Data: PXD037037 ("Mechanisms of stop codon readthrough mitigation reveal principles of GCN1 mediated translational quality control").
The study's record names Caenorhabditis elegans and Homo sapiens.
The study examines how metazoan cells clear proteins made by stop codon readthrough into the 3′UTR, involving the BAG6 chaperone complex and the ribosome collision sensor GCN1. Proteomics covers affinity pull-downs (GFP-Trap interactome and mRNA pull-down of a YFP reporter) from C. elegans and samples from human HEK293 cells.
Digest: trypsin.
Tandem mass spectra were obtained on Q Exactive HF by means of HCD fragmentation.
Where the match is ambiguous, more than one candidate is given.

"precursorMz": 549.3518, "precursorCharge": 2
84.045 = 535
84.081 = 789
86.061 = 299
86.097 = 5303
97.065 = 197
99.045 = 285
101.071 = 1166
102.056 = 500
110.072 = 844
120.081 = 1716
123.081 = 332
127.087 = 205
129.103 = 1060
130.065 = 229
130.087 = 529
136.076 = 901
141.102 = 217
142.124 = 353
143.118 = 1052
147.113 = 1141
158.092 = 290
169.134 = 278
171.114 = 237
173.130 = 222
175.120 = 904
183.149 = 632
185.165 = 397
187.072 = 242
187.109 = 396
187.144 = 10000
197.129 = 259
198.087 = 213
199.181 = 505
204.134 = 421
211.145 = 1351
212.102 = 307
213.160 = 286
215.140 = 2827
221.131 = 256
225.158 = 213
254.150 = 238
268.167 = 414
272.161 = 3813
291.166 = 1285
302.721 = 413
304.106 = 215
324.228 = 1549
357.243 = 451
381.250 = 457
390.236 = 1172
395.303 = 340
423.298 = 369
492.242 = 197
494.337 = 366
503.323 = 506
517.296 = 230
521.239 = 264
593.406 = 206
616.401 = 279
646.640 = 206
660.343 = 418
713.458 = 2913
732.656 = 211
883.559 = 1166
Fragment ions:
* 147.113 = y1
* 204.134 = y2
* 291.166 = y3
* 390.236 = y4
* 503.323 = y5
* 616.401 = y6
* 713.458 = y7
* 883.559 = y9
* 215.140 = b2
* 272.161 = b3
* 129.103 = y1-H2O
* 130.087 = y1-NH3
* 187.109 = y2-NH3
* 197.129 = b2-H2O
* 254.150 = b3-H2O
* 187.144 = a2
* 143.118 = int. LG-CO
* 171.114 = int. LG
* 183.149 = int. LP-CO
* 185.165 = int. IV-CO
* 211.145 = int. LP
* 213.160 = int. IV
* 268.167 = int. GLP
* 324.228 = int. LPL
* 381.250 = int. LGLP
* 423.298 = int. PLIV
* 84.081 = imm K-NH3
* 86.097 = imm L/I
Possible sequences:
* TLGLPLIVSGK (99%)
Modifications: none
Theoretical neutral mass: 1096.6856 Da
Bond coverage: 9 of 10
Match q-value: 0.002
Protein: Vitellogenin-1 (vit-1, P55155)
Protein's organism: Caenorhabditis elegans
Neutral mass: 1096.689 Da
Cleavage: one end was not made by the enzyme